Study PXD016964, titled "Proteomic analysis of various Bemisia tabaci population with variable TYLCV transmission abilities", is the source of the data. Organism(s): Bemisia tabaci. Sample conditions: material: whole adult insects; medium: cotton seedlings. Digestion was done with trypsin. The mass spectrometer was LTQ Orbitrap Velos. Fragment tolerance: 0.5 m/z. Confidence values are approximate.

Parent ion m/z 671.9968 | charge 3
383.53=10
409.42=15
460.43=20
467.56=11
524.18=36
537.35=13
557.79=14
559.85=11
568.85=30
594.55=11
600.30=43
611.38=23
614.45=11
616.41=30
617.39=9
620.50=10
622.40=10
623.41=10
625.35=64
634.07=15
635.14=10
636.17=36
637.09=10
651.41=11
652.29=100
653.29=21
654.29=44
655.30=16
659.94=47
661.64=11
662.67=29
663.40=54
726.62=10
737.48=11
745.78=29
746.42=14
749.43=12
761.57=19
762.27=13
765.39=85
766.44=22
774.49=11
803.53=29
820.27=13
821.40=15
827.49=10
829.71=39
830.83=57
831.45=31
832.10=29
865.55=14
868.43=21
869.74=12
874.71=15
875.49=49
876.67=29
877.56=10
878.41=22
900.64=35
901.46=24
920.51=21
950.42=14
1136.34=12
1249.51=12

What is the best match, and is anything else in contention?
YTKDQEEELLLQDFSR
Confidence: very high, 99%

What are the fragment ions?
y5 = 652.29, y6 = 765.39, y10(2+) or b10(2+) = 625.35, y14(2+) = 875.49, b5 = 636.17, y4 = 524.18, b10-18(2+) or y10-18(2+) = 616.41, b9(2+) = 568.85, b12(2+) = 745.78, b13(2+) = 803.53, y6 iso1 = 766.44, y7 = 878.41, b15(2+) = 920.51, y5 iso1 = 653.29, b10 or y10 = 1249.51, b9-18(2+) = 559.85, b5 iso1 = 637.09

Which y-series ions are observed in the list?
y4, y5, y6, y7 and y14.

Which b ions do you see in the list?
b5, b9, b12, b13 and b15.

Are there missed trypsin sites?
1 skipped, after K3.